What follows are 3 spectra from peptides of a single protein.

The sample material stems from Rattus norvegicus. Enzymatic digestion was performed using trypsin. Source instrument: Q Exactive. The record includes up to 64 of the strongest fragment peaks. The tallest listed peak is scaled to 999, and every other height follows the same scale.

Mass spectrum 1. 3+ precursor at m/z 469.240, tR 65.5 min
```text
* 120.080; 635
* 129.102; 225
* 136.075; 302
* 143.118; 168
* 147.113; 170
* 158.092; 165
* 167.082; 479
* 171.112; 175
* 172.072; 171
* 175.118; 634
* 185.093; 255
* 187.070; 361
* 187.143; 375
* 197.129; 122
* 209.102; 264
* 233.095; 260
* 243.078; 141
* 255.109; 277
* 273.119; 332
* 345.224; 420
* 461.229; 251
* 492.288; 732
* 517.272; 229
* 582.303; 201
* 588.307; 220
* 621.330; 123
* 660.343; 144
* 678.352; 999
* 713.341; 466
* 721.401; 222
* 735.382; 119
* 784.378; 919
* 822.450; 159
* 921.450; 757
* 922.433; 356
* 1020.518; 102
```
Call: LGNTVHAMIMYR
Est. probability: 0.99
Peaks accounted for: 136.08 (Y immonium), 143.12 (a2), 158.09 (y1-NH3), 171.11 (b2), 175.12 (y1), 255.11 (internal GNT-H2O), 273.12 (internal GNT), 461.23 (y7++), 582.30 (y4), 713.34 (y5), 784.38 (y6), 921.45 (y7), 1020.52 (y8)

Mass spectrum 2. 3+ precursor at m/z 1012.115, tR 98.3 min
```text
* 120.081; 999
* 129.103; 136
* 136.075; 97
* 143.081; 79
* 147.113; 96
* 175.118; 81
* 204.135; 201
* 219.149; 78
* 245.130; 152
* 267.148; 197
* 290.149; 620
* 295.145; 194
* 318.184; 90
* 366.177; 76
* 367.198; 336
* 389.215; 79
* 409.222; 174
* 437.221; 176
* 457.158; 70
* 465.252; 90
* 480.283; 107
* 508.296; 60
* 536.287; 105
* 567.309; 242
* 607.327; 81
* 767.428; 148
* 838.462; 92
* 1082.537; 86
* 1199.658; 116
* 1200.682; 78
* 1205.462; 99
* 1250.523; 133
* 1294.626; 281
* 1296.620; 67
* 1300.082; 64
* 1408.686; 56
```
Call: AAFFVALDEDSHC(cam)YNPDDEASLSLYGK
Est. probability: 0.99
Peaks accounted for: 120.08 (F immonium), 129.10 (y1-H2O), 136.08 (Y immonium), 143.08 (b2), 147.11 (y1), 204.14 (y2), 267.15 (internal FF-CO), 290.15 (b3), 295.15 (internal FF), 318.18 (internal FVA), 367.20 (y3), 409.22 (a4), 437.22 (b4), 457.16 (internal PDDE), 465.25 (internal AFFV), 480.28 (y4), 508.30 (a5), 536.29 (b5), 567.31 (y5), 607.33 (b6), 767.43 (y7), 838.46 (y8), 1082.54 (y10), 1294.63 (y12), 1408.69 (y13)

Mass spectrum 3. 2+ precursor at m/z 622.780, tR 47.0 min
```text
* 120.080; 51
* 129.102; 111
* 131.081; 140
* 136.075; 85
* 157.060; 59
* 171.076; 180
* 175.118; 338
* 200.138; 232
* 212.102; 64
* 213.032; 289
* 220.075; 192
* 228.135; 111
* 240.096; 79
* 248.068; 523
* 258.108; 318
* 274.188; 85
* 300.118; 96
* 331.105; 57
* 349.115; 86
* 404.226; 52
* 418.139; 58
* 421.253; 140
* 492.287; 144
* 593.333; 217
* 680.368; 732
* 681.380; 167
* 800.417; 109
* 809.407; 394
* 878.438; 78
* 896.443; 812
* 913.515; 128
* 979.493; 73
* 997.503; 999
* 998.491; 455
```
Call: SC(cam)TSESTAFVR
Est. probability: 0.99
Peaks accounted for: 120.08 (F immonium), 175.12 (y1), 220.08 (a2), 248.07 (b2), 274.19 (y2), 331.11 (b3-H2O), 349.12 (b3), 404.23 (y3-NH3), 418.14 (b4-H2O), 421.25 (y3), 492.29 (y4), 593.33 (y5), 680.37 (y6), 809.41 (y7), 878.44 (y8-H2O), 896.44 (y8)

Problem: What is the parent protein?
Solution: Carnitine O-palmitoyltransferase 1, muscle isoform (Cpt1b, Q63704).

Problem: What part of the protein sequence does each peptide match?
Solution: LGNTVHAMIMYR (274-285), AAFFVALDEDSHCYNPDDEASLSLYGK (415-441), SCTSESTAFVR (607-617).

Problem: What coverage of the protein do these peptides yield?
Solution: 50 of 772 amino acid residues (6%).